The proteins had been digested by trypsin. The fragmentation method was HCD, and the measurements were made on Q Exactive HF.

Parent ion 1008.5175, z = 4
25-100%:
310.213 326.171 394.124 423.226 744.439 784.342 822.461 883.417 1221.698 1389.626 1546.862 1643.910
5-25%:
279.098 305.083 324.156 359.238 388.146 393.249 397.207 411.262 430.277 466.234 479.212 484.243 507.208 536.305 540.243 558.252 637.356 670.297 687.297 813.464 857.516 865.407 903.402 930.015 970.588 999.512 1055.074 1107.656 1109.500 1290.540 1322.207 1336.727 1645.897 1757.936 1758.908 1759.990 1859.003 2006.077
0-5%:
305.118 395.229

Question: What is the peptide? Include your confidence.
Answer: {"YDDIPVEASGENVPEPVLTFTNPPLDNHLISNIALAR": "high"}

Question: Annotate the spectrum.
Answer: 394.124 = b3+, 1643.910 = y15+, 744.439 = y7+, 1546.862 = y14+, 326.171 = internal-DIP, 1389.626 = b13+, 310.213 = internal-IPV, 1221.698 = y11+, 822.461 = y15++, 479.212 = a4+, 857.516 = y8+, 970.588 = y9+, 397.207 = internal-PVEA, 536.305 = internal-PEPVL, 279.098 = b2+, 324.156 = internal-PEP, 507.208 = b4+, 1859.003 = y17+, 1290.540 = b12+, 1336.727 = y12+, 1757.936 = y16+, 430.277 = y4+, 930.015 = y17++, 2006.077 = y18+, 637.356 = internal-PEPVLT, 903.402 = b8+, 1107.656 = y10+, 813.464 = y15-H2O++, 388.146 = internal-SGEN, 359.238 = y3+

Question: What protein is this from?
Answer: ATP-dependent RNA helicase DED1 (SMACR_04056, A0A8S8ZYC0), residues 184 to 220.

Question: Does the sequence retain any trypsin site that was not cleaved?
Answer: There are none.